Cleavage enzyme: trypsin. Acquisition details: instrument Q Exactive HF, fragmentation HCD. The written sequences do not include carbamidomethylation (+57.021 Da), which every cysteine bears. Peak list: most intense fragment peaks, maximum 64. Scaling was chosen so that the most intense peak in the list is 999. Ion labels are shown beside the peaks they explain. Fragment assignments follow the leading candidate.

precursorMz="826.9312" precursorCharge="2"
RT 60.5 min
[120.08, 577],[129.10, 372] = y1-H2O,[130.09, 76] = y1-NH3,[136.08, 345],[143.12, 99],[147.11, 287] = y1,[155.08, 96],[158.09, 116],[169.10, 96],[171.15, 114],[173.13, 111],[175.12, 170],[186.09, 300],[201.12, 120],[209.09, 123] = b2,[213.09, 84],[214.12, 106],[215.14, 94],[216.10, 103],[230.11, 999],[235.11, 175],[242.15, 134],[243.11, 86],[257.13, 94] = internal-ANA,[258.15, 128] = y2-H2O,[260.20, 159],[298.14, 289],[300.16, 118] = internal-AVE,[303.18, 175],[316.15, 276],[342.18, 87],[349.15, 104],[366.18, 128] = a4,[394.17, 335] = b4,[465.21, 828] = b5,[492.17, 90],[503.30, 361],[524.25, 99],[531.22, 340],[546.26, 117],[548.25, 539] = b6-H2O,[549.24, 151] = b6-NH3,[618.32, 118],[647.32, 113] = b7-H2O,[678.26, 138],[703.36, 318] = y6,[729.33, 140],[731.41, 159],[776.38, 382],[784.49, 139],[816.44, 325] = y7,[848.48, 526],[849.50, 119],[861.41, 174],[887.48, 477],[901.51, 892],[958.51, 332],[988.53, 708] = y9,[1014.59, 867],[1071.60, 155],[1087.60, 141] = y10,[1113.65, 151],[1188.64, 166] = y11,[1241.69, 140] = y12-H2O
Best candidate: [Gln->pyro-Glu]-QPANATVATIEQAVEK
Assignment confidence: high
Not ruled out: none found
Modified residues: cyclisation to pyroglutamate on the N-terminus | Molecular formula: C71H117N19O26 | Calculated mass: 1651.8417 Da | Share of listed intensity explained: 32% | Bonds covered: 8 of 15 | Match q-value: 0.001 | Precursor neutral mass: 1651.848 Da